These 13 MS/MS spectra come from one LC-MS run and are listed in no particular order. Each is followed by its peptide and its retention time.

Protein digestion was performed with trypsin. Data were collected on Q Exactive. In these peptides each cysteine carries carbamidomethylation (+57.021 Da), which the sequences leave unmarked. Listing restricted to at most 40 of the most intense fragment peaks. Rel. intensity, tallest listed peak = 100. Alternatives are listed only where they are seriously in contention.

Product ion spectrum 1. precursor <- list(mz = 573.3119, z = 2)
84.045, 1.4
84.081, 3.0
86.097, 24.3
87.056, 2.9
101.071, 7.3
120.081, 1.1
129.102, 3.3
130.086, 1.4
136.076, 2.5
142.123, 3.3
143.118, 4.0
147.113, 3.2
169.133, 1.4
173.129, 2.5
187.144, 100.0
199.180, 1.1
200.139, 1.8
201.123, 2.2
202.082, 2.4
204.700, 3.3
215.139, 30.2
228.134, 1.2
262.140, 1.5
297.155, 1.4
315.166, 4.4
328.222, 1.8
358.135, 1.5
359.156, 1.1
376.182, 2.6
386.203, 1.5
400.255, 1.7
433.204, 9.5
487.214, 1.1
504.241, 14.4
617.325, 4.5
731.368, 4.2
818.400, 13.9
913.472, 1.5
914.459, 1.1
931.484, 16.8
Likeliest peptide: TILSNIAGNDK
Assignment confidence: 99%
Assigned peaks:
84.045, 1.4 ?
84.081, 3.0 K-NH3 immonium
86.097, 24.3 L/I immonium
87.056, 2.9 N immonium
101.071, 7.3 ?
120.081, 1.1 ?
129.102, 3.3 y1-H2O
130.086, 1.4 y1-NH3
136.076, 2.5 ?
142.123, 3.3 ?
143.118, 4.0 ?
147.113, 3.2 y1
169.133, 1.4 ?
173.129, 2.5 LS-CO internal
187.144, 100.0 a2
199.180, 1.1 ?
200.139, 1.8 NI-CO internal
201.123, 2.2 LS internal
202.082, 2.4 SN internal
204.700, 3.3 ?
215.139, 30.2 b2
228.134, 1.2 NI internal
262.140, 1.5 y2
297.155, 1.4 LSN-H2O internal
315.166, 4.4 LSN internal
328.222, 1.8 b3
358.135, 1.5 AGND internal
359.156, 1.1 y3-NH3
376.182, 2.6 y3
386.203, 1.5 SNIA internal
400.255, 1.7 ?
433.204, 9.5 y4
487.214, 1.1 y5-NH3
504.241, 14.4 y5
617.325, 4.5 y6
731.368, 4.2 y7
818.400, 13.9 y8
913.472, 1.5 y9-H2O
914.459, 1.1 y9-NH3
931.484, 16.8 y9
RT: 56.6 min

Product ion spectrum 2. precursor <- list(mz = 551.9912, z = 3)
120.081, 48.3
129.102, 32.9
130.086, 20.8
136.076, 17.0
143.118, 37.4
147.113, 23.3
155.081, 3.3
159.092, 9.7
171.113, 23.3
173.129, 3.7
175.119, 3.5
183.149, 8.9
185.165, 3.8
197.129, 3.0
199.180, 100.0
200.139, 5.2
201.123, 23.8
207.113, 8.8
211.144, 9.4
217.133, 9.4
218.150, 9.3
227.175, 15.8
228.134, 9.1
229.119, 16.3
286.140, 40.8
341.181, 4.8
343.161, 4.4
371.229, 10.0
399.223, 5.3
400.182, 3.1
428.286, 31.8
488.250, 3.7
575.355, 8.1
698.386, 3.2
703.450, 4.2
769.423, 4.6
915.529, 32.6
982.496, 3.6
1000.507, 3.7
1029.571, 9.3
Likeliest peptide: IIGIDINPDKFPLAK
Assignment confidence: 99%
Assigned peaks:
120.081, 48.3 F immonium
129.102, 32.9 y1-H2O
130.086, 20.8 y1-NH3
136.076, 17.0 ?
143.118, 37.4 IG-CO internal
147.113, 23.3 y1
155.081, 3.3 ?
159.092, 9.7 ?
171.113, 23.3 IG internal
173.129, 3.7 ?
175.119, 3.5 ?
183.149, 8.9 PL-CO internal
185.165, 3.8 ?
197.129, 3.0 ?
199.180, 100.0 a2
200.139, 5.2 y2-H2O
201.123, 23.8 y2-NH3
207.113, 8.8 ?
211.144, 9.4 PL internal
217.133, 9.4 ?
218.150, 9.3 y2
227.175, 15.8 b2
228.134, 9.1 IN internal
229.119, 16.3 ID internal
286.140, 40.8 GID internal
341.181, 4.8 PDK internal
343.161, 4.4 DIN internal
371.229, 10.0 ?
399.223, 5.3 IGID internal
400.182, 3.1 ?
428.286, 31.8 y4
488.250, 3.7 PDKF internal
575.355, 8.1 y5
698.386, 3.2 PDKFPL internal
703.450, 4.2 y6
769.423, 4.6 ?
915.529, 32.6 y8
982.496, 3.6 ?
1000.507, 3.7 ?
1029.571, 9.3 y9
RT: 81.8 min

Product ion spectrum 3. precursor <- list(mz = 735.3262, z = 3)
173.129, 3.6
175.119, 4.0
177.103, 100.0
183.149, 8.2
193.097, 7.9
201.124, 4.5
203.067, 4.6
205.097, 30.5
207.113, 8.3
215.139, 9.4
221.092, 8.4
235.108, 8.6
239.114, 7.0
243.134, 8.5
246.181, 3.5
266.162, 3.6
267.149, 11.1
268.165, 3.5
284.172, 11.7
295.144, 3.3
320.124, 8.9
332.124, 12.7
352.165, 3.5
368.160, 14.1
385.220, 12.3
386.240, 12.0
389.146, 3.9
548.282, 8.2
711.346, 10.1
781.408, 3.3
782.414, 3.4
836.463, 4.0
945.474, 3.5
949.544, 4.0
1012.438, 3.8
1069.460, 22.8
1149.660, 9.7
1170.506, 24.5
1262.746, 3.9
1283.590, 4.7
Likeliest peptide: GFDSFFGYLTGGEDYYTHK
Assignment confidence: 99%
Assigned peaks:
173.129, 3.6 ?
175.119, 4.0 ?
177.103, 100.0 a2
183.149, 8.2 ?
193.097, 7.9 GY-CO internal
201.124, 4.5 ?
203.067, 4.6 DS internal
205.097, 30.5 b2
207.113, 8.3 SF-CO internal
215.139, 9.4 LT internal
221.092, 8.4 GY internal
235.108, 8.6 SF internal
239.114, 7.0 TH internal
243.134, 8.5 ?
246.181, 3.5 ?
266.162, 3.6 y2-H2O
267.149, 11.1 FF-CO internal
268.165, 3.5 ?
284.172, 11.7 y2
295.144, 3.3 FF internal
320.124, 8.9 b3
332.124, 12.7 ?
352.165, 3.5 FFG internal
368.160, 14.1 FGY internal
385.220, 12.3 y3
386.240, 12.0 ?
389.146, 3.9 b4-H2O
548.282, 8.2 y4
711.346, 10.1 y5
781.408, 3.3 ?
782.414, 3.4 ?
836.463, 4.0 ?
945.474, 3.5 ?
949.544, 4.0 ?
1012.438, 3.8 y8
1069.460, 22.8 y9
1149.660, 9.7 ?
1170.506, 24.5 y10
1262.746, 3.9 ?
1283.590, 4.7 y11
Another precursor seems to contribute: ATISNDGATIISLLDVVHPAAK (3+), giving 386.240 y4 | 836.463 y8 | 949.544 y9 | 1149.660 y11 | 1262.746 y12
RT: 97.7 min

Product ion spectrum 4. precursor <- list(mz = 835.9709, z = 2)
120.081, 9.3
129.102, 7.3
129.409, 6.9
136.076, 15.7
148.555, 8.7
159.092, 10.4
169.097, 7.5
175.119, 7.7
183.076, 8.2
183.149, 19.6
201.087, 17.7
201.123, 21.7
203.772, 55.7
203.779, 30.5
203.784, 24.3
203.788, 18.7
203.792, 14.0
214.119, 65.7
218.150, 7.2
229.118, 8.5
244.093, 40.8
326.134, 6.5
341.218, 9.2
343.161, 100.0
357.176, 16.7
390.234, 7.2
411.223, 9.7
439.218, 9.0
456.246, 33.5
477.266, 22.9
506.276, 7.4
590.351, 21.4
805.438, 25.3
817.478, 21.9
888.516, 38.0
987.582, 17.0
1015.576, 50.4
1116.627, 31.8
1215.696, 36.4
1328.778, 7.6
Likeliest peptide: VNEIVEVANIISTAAK
Assignment confidence: 99%
Assigned peaks:
120.081, 9.3 ?
129.102, 7.3 y1-H2O
129.409, 6.9 ?
136.076, 15.7 ?
148.555, 8.7 ?
159.092, 10.4 ?
169.097, 7.5 ?
175.119, 7.7 ?
183.076, 8.2 ?
183.149, 19.6 ?
201.087, 17.7 ?
201.123, 21.7 y2-NH3
203.772, 55.7 ?
203.779, 30.5 ?
203.784, 24.3 ?
203.788, 18.7 ?
203.792, 14.0 ?
214.119, 65.7 b2
218.150, 7.2 y2
229.118, 8.5 VE internal
244.093, 40.8 NE internal
326.134, 6.5 b3-NH3
341.218, 9.2 NII internal
343.161, 100.0 b3
357.176, 16.7 NEI internal
390.234, 7.2 y4
411.223, 9.7 ?
439.218, 9.0 b4-NH3
456.246, 33.5 b4
477.266, 22.9 y5
506.276, 7.4 ?
590.351, 21.4 y6
805.438, 25.3 ?
817.478, 21.9 y8
888.516, 38.0 y9
987.582, 17.0 y10
1015.576, 50.4 ?
1116.627, 31.8 y11
1215.696, 36.4 y12
1328.778, 7.6 y13
RT: 101.7 min

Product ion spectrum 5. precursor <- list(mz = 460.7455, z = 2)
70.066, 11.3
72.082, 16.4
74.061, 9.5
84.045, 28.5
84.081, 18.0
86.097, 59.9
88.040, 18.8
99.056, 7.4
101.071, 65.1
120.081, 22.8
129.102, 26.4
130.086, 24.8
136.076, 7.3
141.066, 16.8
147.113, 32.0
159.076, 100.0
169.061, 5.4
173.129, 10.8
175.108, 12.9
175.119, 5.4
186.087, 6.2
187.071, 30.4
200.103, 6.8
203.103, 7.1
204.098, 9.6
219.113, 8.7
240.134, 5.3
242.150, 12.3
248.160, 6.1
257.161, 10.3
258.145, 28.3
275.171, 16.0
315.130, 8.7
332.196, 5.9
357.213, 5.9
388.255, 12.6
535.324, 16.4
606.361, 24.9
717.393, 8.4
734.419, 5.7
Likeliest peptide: DAQAFLQK
Assignment confidence: 99%
Assigned peaks:
70.066, 11.3 ?
72.082, 16.4 ?
74.061, 9.5 ?
84.045, 28.5 Q-NH3 immonium
84.081, 18.0 K-NH3 immonium
86.097, 59.9 L/I immonium
88.040, 18.8 a1
99.056, 7.4 ?
101.071, 65.1 Q immonium
120.081, 22.8 F immonium
129.102, 26.4 y1-H2O
130.086, 24.8 y1-NH3
136.076, 7.3 ?
141.066, 16.8 ?
147.113, 32.0 y1
159.076, 100.0 a2
169.061, 5.4 b2-H2O
173.129, 10.8 ?
175.108, 12.9 ?
175.119, 5.4 ?
186.087, 6.2 ?
187.071, 30.4 b2
200.103, 6.8 AQ internal
203.103, 7.1 ?
204.098, 9.6 ?
219.113, 8.7 AF internal
240.134, 5.3 ?
242.150, 12.3 LQ internal
248.160, 6.1 ?
257.161, 10.3 y2-H2O
258.145, 28.3 y2-NH3
275.171, 16.0 y2
315.130, 8.7 b3
332.196, 5.9 AFL internal
357.213, 5.9 ?
388.255, 12.6 y3
535.324, 16.4 y4
606.361, 24.9 y5
717.393, 8.4 y6-NH3
734.419, 5.7 y6
RT: 44.4 min

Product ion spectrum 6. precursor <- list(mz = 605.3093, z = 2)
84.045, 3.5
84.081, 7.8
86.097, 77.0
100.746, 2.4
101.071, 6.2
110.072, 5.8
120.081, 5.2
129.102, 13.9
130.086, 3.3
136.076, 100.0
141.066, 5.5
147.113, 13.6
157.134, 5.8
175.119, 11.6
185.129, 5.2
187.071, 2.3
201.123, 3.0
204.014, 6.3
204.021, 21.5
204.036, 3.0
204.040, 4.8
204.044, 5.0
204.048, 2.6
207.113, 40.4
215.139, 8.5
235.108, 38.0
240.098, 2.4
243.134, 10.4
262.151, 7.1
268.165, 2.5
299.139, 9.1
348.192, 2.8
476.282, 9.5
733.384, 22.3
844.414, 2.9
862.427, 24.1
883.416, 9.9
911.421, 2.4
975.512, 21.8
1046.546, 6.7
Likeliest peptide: YALEQETLSR
Assignment confidence: 99%
Assigned peaks:
84.045, 3.5 E-H2O immonium
84.081, 7.8 ?
86.097, 77.0 L/I immonium
100.746, 2.4 ?
101.071, 6.2 Q immonium
110.072, 5.8 ?
120.081, 5.2 ?
129.102, 13.9 ?
130.086, 3.3 ?
136.076, 100.0 Y immonium
141.066, 5.5 ?
147.113, 13.6 ?
157.134, 5.8 AL-CO internal
175.119, 11.6 y1
185.129, 5.2 AL internal
187.071, 2.3 ?
201.123, 3.0 LS internal
204.014, 6.3 ?
204.021, 21.5 ?
204.036, 3.0 ?
204.040, 4.8 ?
204.044, 5.0 ?
204.048, 2.6 ?
207.113, 40.4 a2
215.139, 8.5 TL internal
235.108, 38.0 b2
240.098, 2.4 ?
243.134, 10.4 LE internal
262.151, 7.1 y2
268.165, 2.5 ?
299.139, 9.1 ?
348.192, 2.8 b3
476.282, 9.5 y4
733.384, 22.3 y6
844.414, 2.9 y7-H2O
862.427, 24.1 y7
883.416, 9.9 ?
911.421, 2.4 ?
975.512, 21.8 y8
1046.546, 6.7 y9
RT: 49.6 min

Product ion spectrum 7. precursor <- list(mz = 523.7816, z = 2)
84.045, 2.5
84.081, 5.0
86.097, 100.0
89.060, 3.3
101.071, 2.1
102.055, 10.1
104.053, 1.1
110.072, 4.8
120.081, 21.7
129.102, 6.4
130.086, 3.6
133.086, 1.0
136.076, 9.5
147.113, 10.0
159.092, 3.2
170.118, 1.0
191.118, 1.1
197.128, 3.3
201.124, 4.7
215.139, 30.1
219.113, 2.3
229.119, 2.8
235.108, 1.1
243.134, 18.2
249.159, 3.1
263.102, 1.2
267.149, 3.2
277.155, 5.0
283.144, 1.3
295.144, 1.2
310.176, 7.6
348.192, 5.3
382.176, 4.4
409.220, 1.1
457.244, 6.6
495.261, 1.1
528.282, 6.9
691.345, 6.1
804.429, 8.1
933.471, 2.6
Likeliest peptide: LELYAFYK
Assignment confidence: 99%
Assigned peaks:
84.045, 2.5 E-H2O immonium
84.081, 5.0 K-NH3 immonium
86.097, 100.0 L/I immonium
89.060, 3.3 ?
101.071, 2.1 ?
102.055, 10.1 E immonium
104.053, 1.1 ?
110.072, 4.8 ?
120.081, 21.7 F immonium
129.102, 6.4 y1-H2O
130.086, 3.6 y1-NH3
133.086, 1.0 ?
136.076, 9.5 Y immonium
147.113, 10.0 y1
159.092, 3.2 ?
170.118, 1.0 ?
191.118, 1.1 AF-CO internal
197.128, 3.3 ?
201.124, 4.7 ?
215.139, 30.1 a2
219.113, 2.3 AF internal
229.119, 2.8 ?
235.108, 1.1 YA internal
243.134, 18.2 b2
249.159, 3.1 LY-CO internal
263.102, 1.2 ?
267.149, 3.2 ?
277.155, 5.0 LY internal
283.144, 1.3 ?
295.144, 1.2 ?
310.176, 7.6 y2
348.192, 5.3 LYA internal
382.176, 4.4 YAF internal
409.220, 1.1 ?
457.244, 6.6 y3
495.261, 1.1 LYAF internal
528.282, 6.9 y4
691.345, 6.1 y5
804.429, 8.1 y6
933.471, 2.6 y7
RT: 75.8 min

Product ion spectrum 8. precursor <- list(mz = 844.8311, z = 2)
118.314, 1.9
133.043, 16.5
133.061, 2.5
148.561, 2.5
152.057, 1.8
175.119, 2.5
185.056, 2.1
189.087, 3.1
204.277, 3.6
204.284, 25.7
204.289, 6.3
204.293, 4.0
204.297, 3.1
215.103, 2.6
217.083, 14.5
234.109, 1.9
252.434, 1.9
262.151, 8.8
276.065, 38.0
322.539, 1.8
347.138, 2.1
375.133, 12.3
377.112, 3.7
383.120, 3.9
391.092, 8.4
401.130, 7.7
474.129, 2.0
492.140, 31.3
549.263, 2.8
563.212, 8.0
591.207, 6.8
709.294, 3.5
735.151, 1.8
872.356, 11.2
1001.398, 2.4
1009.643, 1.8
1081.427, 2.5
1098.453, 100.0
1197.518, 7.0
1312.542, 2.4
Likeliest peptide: TDCDVPEYCTGESR
Assignment confidence: 99%
Assigned peaks:
118.314, 1.9 ?
133.043, 16.5 C(cam) immonium
133.061, 2.5 ?
148.561, 2.5 ?
152.057, 1.8 ?
175.119, 2.5 y1
185.056, 2.1 ?
189.087, 3.1 a2
204.277, 3.6 ?
204.284, 25.7 ?
204.289, 6.3 ?
204.293, 4.0 ?
204.297, 3.1 ?
215.103, 2.6 DV internal
217.083, 14.5 b2
234.109, 1.9 ?
252.434, 1.9 ?
262.151, 8.8 y2
276.065, 38.0 DC internal
322.539, 1.8 ?
347.138, 2.1 ?
375.133, 12.3 CDV internal
377.112, 3.7 b3
383.120, 3.9 ?
391.092, 8.4 DCD internal
401.130, 7.7 ?
474.129, 2.0 b4-H2O
492.140, 31.3 b4
549.263, 2.8 y5
563.212, 8.0 a5
591.207, 6.8 b5
709.294, 3.5 y6
735.151, 1.8 ?
872.356, 11.2 y7
1001.398, 2.4 y8
1009.643, 1.8 ?
1081.427, 2.5 y9-NH3
1098.453, 100.0 y9
1197.518, 7.0 y10
1312.542, 2.4 y11
RT: 40.8 min

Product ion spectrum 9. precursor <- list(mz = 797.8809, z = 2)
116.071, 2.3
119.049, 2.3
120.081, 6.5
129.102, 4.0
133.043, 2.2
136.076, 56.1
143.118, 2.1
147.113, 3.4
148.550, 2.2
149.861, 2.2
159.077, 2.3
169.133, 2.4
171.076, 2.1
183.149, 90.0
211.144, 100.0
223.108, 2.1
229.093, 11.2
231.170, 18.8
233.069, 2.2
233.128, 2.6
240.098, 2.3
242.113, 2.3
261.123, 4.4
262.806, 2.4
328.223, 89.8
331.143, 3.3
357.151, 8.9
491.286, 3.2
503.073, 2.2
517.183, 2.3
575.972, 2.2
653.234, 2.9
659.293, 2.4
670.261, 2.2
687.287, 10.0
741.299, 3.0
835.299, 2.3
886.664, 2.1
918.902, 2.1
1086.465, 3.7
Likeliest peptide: NNQCGIATSASYPLV
Assignment confidence: 99%
Assigned peaks:
116.071, 2.3 ?
119.049, 2.3 ?
120.081, 6.5 ?
129.102, 4.0 ?
133.043, 2.2 C(cam) immonium
136.076, 56.1 Y immonium
143.118, 2.1 ?
147.113, 3.4 ?
148.550, 2.2 ?
149.861, 2.2 ?
159.077, 2.3 SA internal
169.133, 2.4 ?
171.076, 2.1 ?
183.149, 90.0 PL-CO internal
211.144, 100.0 PL internal
223.108, 2.1 ?
229.093, 11.2 b2
231.170, 18.8 y2
233.069, 2.2 ?
233.128, 2.6 YP-CO internal
240.098, 2.3 ?
242.113, 2.3 ?
261.123, 4.4 YP internal
262.806, 2.4 ?
328.223, 89.8 y3
331.143, 3.3 CGI internal
357.151, 8.9 b3
491.286, 3.2 y4
503.073, 2.2 ?
517.183, 2.3 b4
575.972, 2.2 ?
653.234, 2.9 ?
659.293, 2.4 a6
670.261, 2.2 b6-NH3
687.287, 10.0 b6
741.299, 3.0 b7-NH3
835.299, 2.3 ?
886.664, 2.1 ?
918.902, 2.1 ?
1086.465, 3.7 b11-H2O
RT: 71.5 min

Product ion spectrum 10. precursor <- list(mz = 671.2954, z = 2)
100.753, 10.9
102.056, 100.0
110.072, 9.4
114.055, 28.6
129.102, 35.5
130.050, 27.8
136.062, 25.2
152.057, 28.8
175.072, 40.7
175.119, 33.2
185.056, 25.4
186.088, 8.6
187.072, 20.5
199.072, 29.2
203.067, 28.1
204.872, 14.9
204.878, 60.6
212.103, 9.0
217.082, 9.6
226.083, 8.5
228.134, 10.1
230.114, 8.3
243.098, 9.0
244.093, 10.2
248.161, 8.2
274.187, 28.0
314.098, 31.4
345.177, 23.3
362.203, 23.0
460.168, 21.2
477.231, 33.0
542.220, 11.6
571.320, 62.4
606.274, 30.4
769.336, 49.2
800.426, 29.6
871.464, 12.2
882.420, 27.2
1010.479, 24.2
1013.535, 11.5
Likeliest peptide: DSEGALYEDNTK
Assignment confidence: 99%
Assigned peaks:
100.753, 10.9 ?
102.056, 100.0 E immonium
110.072, 9.4 ?
114.055, 28.6 ?
129.102, 35.5 y1-H2O
130.050, 27.8 ?
136.062, 25.2 ?
152.057, 28.8 ?
175.072, 40.7 a2
175.119, 33.2 ?
185.056, 25.4 b2-H2O
186.088, 8.6 ?
187.072, 20.5 ?
199.072, 29.2 ?
203.067, 28.1 b2
204.872, 14.9 ?
204.878, 60.6 ?
212.103, 9.0 ?
217.082, 9.6 ?
226.083, 8.5 ?
228.134, 10.1 ?
230.114, 8.3 ?
243.098, 9.0 ?
244.093, 10.2 ?
248.161, 8.2 y2
274.187, 28.0 ?
314.098, 31.4 b3-H2O
345.177, 23.3 y3-NH3
362.203, 23.0 y3
460.168, 21.2 b5
477.231, 33.0 y4
542.220, 11.6 ?
571.320, 62.4 ?
606.274, 30.4 y5
769.336, 49.2 y6
800.426, 29.6 ?
871.464, 12.2 ?
882.420, 27.2 y7
1010.479, 24.2 y9
1013.535, 11.5 ?
RT: 36.1 min

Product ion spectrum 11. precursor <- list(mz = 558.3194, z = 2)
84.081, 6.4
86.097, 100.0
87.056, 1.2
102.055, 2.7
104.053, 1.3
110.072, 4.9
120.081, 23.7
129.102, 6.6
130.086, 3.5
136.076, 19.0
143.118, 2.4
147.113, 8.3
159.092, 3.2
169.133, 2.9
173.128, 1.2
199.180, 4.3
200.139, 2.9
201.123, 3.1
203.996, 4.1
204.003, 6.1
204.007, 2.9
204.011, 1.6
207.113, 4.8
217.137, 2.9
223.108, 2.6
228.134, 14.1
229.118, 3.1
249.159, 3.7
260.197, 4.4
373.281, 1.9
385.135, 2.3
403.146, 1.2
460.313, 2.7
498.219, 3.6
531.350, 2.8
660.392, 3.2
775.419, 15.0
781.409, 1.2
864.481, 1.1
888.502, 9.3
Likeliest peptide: GGIIDEASLLK
Assignment confidence: 99%
Assigned peaks:
84.081, 6.4 K-NH3 immonium
86.097, 100.0 L/I immonium
87.056, 1.2 a2
102.055, 2.7 E immonium
104.053, 1.3 ?
110.072, 4.9 ?
120.081, 23.7 ?
129.102, 6.6 y1-H2O
130.086, 3.5 y1-NH3
136.076, 19.0 ?
143.118, 2.4 ?
147.113, 8.3 y1
159.092, 3.2 ?
169.133, 2.9 ?
173.128, 1.2 SL-CO internal
199.180, 4.3 ?
200.139, 2.9 a3
201.123, 3.1 SL internal
203.996, 4.1 ?
204.003, 6.1 ?
204.007, 2.9 ?
204.011, 1.6 ?
207.113, 4.8 ?
217.137, 2.9 ?
223.108, 2.6 ?
228.134, 14.1 b3
229.118, 3.1 ID internal
249.159, 3.7 ?
260.197, 4.4 y2
373.281, 1.9 y3
385.135, 2.3 ?
403.146, 1.2 DEAS internal
460.313, 2.7 y4
498.219, 3.6 ?
531.350, 2.8 y5
660.392, 3.2 y6
775.419, 15.0 y7
781.409, 1.2 ?
864.481, 1.1 ?
888.502, 9.3 y8
RT: 71.5 min

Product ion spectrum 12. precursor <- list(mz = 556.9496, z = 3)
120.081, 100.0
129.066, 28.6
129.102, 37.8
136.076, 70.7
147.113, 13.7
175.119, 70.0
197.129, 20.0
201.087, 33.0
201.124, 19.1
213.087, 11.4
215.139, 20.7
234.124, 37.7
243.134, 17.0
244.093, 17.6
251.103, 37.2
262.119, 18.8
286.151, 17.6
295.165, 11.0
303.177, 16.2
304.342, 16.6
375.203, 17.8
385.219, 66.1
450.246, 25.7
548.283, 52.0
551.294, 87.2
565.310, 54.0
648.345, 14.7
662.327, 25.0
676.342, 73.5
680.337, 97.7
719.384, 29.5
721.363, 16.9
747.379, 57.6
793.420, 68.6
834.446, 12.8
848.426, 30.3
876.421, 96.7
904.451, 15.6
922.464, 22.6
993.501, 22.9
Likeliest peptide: RLDYQAEIETFQR
Assignment confidence: 99%
Assigned peaks:
120.081, 100.0 F immonium
129.066, 28.6 ?
129.102, 37.8 ?
136.076, 70.7 Y immonium
147.113, 13.7 ?
175.119, 70.0 y1
197.129, 20.0 ?
201.087, 33.0 AE internal
201.124, 19.1 ?
213.087, 11.4 ?
215.139, 20.7 EI-CO internal
234.124, 37.7 ?
243.134, 17.0 EI internal
244.093, 17.6 ?
251.103, 37.2 ?
262.119, 18.8 ?
286.151, 17.6 y2-NH3
295.165, 11.0 ?
303.177, 16.2 y2
304.342, 16.6 ?
375.203, 17.8 ?
385.219, 66.1 b3
450.246, 25.7 y3
548.283, 52.0 b4
551.294, 87.2 y4
565.310, 54.0 ?
648.345, 14.7 a5
662.327, 25.0 y5-H2O
676.342, 73.5 b5
680.337, 97.7 y5
719.384, 29.5 a6
721.363, 16.9 ?
747.379, 57.6 b6
793.420, 68.6 y6
834.446, 12.8 ?
848.426, 30.3 a7
876.421, 96.7 b7
904.451, 15.6 y7-H2O
922.464, 22.6 y7
993.501, 22.9 y8
RT: 64.7 min

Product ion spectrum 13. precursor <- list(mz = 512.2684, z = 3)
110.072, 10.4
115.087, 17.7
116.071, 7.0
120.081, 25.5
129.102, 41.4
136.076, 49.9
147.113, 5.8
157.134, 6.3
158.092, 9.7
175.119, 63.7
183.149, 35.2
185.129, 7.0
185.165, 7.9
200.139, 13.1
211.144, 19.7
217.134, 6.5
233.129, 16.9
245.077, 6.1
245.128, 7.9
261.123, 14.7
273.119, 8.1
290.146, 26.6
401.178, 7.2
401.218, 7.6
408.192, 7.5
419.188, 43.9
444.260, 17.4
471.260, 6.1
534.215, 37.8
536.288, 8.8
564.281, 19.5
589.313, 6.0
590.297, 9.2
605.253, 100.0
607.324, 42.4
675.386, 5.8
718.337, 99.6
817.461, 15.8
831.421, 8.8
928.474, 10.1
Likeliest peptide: AKFPYPIIADEDR
Assignment confidence: 98%
Assigned peaks:
110.072, 10.4 ?
115.087, 17.7 ?
116.071, 7.0 ?
120.081, 25.5 F immonium
129.102, 41.4 ?
136.076, 49.9 Y immonium
147.113, 5.8 ?
157.134, 6.3 IA-CO internal
158.092, 9.7 y1-NH3
175.119, 63.7 y1
183.149, 35.2 PI-CO internal
185.129, 7.0 IA internal
185.165, 7.9 ?
200.139, 13.1 b2
211.144, 19.7 PI internal
217.134, 6.5 FP-CO internal
233.129, 16.9 PY-CO internal
245.077, 6.1 DE internal
245.128, 7.9 FP internal
261.123, 14.7 PY internal
273.119, 8.1 y2-NH3
290.146, 26.6 y2
401.178, 7.2 y3-H2O
401.218, 7.6 ?
408.192, 7.5 FPY internal
419.188, 43.9 y3
444.260, 17.4 b4
471.260, 6.1 PYPI internal
534.215, 37.8 y4
536.288, 8.8 KFPY internal
564.281, 19.5 ?
589.313, 6.0 b5-H2O
590.297, 9.2 b5-NH3
605.253, 100.0 y5
607.324, 42.4 b5
675.386, 5.8 ?
718.337, 99.6 y6
817.461, 15.8 b7
831.421, 8.8 y7
928.474, 10.1 y8
RT: 65.5 min